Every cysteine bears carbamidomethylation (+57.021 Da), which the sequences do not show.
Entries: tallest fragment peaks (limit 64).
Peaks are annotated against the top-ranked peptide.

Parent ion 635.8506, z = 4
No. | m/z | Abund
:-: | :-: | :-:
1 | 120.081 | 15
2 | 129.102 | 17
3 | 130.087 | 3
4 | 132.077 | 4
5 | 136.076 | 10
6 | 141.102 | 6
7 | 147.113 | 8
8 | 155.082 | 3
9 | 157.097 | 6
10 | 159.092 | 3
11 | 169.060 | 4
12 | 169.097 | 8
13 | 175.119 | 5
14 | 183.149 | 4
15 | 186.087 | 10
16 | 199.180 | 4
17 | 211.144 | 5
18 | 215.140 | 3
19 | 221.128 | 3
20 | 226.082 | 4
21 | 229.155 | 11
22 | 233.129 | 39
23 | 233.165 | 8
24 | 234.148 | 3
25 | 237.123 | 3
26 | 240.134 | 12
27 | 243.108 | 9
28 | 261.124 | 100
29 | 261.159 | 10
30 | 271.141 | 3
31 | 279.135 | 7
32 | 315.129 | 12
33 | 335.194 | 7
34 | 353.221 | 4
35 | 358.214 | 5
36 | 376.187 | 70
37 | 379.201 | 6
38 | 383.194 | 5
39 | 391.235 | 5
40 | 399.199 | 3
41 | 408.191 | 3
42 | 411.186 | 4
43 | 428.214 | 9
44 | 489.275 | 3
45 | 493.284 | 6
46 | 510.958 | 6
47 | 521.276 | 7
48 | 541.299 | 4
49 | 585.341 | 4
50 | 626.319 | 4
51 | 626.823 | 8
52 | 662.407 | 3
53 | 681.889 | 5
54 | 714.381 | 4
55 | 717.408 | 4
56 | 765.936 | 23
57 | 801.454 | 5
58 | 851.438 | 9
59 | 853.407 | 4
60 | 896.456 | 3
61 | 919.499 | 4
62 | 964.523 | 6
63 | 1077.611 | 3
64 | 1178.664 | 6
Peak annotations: y1 (147.113) | y2 (234.148) | y3 (335.194) | y5 (585.341) | y6 (714.381) | y7 (851.438) | y8 (964.523) | y9 (1077.611) | y10 (1178.664) | y12^2 (681.889) | y13^2 (717.408) | y14^2 (765.936) | y14^3 (510.958) | y15^2 (801.454) | b2 (186.087) | b3 (315.129) | b4 (428.214) | b5 (541.299) | y1-H2O (129.102) | y1-NH3 (130.087) | y3-H2O^2 (159.092) | b2-NH3 (169.060) | b4-NH3 (411.186) | APA internal (240.134) | GVN internal (271.141) | PAAL internal (353.221) | GVNQ internal (399.199)
Plausible peptides: {"ANELIGVNQAPAALTLLHEHITSK": 0.99}
Modifications: none; Calculated monoisotopic mass: 2539.3758 Da; Bond coverage: 17 of 23; Stretches of unproven order: A1-N2, G6-Q9, A13-L14, H20-I21

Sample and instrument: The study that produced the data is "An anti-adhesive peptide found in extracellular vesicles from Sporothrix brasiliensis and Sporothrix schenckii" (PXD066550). Organism of origin: Sporothrix sp. Cleaved with trypsin. MS2 spectra: HCD, acquired on Orbitrap Exploris 480.